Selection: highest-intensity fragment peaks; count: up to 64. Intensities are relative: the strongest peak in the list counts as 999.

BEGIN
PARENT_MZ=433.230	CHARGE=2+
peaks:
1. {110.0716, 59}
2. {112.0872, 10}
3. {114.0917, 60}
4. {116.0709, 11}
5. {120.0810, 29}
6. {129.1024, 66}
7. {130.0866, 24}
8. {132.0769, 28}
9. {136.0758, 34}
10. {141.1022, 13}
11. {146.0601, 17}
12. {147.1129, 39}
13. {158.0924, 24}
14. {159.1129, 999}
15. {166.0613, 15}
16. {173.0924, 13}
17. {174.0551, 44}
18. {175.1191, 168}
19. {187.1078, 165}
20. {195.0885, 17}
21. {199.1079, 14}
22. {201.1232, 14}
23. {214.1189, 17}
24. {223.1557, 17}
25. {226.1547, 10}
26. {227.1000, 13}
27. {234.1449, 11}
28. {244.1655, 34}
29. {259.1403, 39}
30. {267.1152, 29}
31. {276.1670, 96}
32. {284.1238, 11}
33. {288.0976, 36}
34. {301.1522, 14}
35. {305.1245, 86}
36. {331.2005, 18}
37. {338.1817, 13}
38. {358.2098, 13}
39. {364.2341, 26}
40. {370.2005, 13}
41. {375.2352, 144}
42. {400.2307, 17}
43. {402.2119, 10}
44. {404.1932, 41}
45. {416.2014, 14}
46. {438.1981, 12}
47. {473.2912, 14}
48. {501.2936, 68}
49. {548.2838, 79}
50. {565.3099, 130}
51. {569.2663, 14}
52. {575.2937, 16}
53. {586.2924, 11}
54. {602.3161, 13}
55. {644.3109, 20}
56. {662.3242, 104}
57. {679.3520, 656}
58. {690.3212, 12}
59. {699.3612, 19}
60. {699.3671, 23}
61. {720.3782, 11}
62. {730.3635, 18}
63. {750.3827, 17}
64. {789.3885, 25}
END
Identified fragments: 175.1191 is y1 +R | 276.1670 is y2 +T | 375.2352 is y3 +V | 565.3099 is y4 +W[+3.9949] | 679.3520 is y5 +N | 187.1078 is b2 +SV | 301.1522 is b3 +N | 158.0924 is y1-NH3 | 259.1403 is y2-NH3 | 358.2098 is y3-NH3 | 548.2838 is y4-NH3 | 662.3242 is y5-NH3 | 284.1238 is b3-NH3 | 159.1129 is a2 | 201.1232 is int VT | 214.1189 is int VN | 305.1245 is int NW[+3.9949] | 404.1932 is int VNW[+3.9949] | 112.0872 is imm R-NH3
Putative peptide: SVNW[+3.9949]VTR [0.90]
Modifications: oxidation to kynurenine on W4 | Formula: C37H60N12O12 | Theoretical neutral mass: 864.4454 Da | Intensity explained: 73% | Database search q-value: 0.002 | Precursor neutral mass: 864.445 Da | Order taken from the database: S1-V2

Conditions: Species in the dataset: Spodoptera frugiperda and Trichoplusia ni. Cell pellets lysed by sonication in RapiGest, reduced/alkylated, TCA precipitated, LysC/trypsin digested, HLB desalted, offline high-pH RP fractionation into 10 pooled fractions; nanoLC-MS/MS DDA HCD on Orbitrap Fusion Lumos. Recorded for this sample: strain: Sf21; material: cells; extract: tryptic peptides, high pH reversed-phase prefractionated; method: MaxQuant Andromeda peak list, HCD FTMS. Enzyme used for proteolysis: trypsin. The software merged each recognised isotope cluster into one peak at charge 1.